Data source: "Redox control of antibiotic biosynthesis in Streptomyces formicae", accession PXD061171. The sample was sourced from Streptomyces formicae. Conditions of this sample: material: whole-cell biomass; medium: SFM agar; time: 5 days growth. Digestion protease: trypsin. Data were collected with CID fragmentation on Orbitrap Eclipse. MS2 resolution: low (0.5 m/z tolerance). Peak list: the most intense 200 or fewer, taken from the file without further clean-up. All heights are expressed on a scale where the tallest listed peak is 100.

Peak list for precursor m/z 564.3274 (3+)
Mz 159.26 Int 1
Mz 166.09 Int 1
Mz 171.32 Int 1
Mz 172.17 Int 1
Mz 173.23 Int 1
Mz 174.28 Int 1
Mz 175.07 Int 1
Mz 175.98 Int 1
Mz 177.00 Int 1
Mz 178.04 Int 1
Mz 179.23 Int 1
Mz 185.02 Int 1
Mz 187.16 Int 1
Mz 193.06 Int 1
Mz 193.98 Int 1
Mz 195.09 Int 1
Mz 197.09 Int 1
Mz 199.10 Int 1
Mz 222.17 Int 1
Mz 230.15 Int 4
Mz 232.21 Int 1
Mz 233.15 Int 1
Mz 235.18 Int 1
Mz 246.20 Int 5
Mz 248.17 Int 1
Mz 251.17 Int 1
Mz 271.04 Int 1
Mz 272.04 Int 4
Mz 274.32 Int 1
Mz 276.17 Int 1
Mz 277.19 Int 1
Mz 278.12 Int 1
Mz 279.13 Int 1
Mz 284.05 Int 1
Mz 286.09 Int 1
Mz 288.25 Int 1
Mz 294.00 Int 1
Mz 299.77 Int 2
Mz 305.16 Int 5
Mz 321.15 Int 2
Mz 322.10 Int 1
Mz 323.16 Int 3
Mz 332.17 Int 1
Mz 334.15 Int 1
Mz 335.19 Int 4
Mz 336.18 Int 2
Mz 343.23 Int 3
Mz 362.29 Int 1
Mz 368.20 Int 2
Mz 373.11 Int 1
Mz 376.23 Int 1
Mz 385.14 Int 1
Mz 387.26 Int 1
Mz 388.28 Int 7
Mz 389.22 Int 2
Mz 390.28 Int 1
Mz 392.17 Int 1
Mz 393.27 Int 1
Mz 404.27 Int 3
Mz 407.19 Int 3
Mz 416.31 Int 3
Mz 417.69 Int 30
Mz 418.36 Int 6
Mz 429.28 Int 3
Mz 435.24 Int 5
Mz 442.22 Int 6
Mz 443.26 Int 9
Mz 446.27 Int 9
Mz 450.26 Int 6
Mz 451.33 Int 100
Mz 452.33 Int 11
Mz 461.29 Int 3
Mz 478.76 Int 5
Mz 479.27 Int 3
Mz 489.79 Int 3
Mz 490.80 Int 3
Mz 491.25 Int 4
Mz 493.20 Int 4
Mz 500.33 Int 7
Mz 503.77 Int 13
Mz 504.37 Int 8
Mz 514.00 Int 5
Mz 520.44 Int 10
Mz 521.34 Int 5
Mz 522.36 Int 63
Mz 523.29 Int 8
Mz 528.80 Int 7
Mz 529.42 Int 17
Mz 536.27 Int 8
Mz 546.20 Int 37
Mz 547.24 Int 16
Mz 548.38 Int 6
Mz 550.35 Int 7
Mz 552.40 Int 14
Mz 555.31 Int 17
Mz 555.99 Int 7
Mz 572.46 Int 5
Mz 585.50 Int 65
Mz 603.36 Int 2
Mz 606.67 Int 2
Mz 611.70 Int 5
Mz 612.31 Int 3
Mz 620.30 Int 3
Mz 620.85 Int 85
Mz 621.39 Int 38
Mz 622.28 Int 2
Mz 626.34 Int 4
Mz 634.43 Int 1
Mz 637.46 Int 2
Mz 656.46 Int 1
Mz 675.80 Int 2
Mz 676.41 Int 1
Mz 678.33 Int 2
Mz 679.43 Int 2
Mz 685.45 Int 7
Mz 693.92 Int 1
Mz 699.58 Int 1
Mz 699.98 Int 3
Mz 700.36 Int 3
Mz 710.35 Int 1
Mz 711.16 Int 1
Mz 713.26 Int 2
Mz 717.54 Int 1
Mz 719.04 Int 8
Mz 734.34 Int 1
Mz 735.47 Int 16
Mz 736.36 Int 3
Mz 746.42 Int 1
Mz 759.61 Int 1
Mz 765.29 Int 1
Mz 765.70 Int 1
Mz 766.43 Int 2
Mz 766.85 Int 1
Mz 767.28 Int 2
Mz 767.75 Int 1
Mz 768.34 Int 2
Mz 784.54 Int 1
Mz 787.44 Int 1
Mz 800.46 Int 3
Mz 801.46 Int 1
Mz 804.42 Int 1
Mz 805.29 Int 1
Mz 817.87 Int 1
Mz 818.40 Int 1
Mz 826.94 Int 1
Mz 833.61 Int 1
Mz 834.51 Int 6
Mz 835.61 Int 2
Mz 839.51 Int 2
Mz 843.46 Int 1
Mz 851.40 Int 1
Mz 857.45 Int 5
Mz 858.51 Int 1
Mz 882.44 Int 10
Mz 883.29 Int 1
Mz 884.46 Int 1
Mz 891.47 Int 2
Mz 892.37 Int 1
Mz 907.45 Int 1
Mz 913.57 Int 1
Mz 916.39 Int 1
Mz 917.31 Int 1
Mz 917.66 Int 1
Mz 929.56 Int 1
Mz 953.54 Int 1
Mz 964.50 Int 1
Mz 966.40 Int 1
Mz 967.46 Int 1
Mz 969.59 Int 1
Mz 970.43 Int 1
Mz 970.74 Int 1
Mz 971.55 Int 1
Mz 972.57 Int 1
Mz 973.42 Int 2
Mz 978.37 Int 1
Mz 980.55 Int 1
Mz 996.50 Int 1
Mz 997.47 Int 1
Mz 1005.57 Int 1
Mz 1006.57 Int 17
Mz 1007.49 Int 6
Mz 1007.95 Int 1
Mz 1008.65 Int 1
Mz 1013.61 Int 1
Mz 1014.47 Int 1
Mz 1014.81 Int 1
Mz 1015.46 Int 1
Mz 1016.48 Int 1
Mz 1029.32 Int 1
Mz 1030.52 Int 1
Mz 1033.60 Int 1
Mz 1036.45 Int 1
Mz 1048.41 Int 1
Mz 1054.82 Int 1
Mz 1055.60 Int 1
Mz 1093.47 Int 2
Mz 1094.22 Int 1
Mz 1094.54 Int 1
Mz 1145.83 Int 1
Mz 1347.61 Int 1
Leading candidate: [TMTpro]-GPLYVGDYAK[TMTpro] 99%
Formula: C67[13C]14H125N13[15N]4O21
Theoretical neutral mass: 1689.9587 Da
Explained intensity: 52%
Source protein: Mannose-1-phosphate guanylyltransferase / Phosphomannomutase (KY5_1117c, A0A291Q3S1)
Location: 266-275
Precursor neutral mass: 1689.960 Da
Order not shown by the fragments: G1-L3
Interpreted peaks:
343.23  y3^2+
417.69  b5^2+
429.28  y5^2+
446.27  b6^2+
451.33  y1
452.33  y1 iso1
478.76  y6^2+
503.77  b7^2+
522.36  y2
523.29  y2 iso1
555.31  b3-17
572.46  b3
585.50  b8^2+
620.85  b9^2+
685.45  y3
735.47  b4
736.36  b4 iso1
800.46  y4
801.46  y4 iso1
834.51  b5
835.61  b5 iso1
857.45  y5
858.51  y5 iso1
1006.57  b7
1007.49  b7 iso1